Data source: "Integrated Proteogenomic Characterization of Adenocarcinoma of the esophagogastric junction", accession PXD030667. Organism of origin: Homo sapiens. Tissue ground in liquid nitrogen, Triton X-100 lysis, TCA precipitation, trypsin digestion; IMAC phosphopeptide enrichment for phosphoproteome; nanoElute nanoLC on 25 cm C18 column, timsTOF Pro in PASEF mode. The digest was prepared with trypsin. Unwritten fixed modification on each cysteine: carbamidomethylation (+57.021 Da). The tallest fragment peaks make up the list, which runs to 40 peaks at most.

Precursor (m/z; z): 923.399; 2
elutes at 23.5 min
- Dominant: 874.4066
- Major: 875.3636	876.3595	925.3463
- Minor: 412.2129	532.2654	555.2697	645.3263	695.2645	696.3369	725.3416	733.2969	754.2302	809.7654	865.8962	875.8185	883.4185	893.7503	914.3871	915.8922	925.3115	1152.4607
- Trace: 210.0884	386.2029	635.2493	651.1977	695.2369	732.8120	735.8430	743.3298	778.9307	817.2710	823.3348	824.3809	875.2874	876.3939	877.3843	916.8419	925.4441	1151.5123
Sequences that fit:
* RS[+79.9663]WGQQAQEYQEQK (0.90)
PTMs: phosphorylation on S2
Chemical formula: C75H113N24O29P
Matched intensity: 48%
Organism: Homo sapiens
Observed mass: 1844.783 Da
Residues whose order the peaks leave open: R1-Q5, A7-Q8, E9-Y10, Q11-K14
Matched peaks: 532.2654 -> y4 | 824.3809 -> y6 | 1151.5123 -> y9 | 695.2645 -> b5 | 823.3348 -> b6 | 386.2029 -> y3-H2O | 412.2129 -> b3-H3PO4 | 725.3416 -> b6-H3PO4 | 876.3595 -> b7-H2O | 874.4066 -> precursor-H3PO4^2 | 914.3871 -> precursor-H2O^2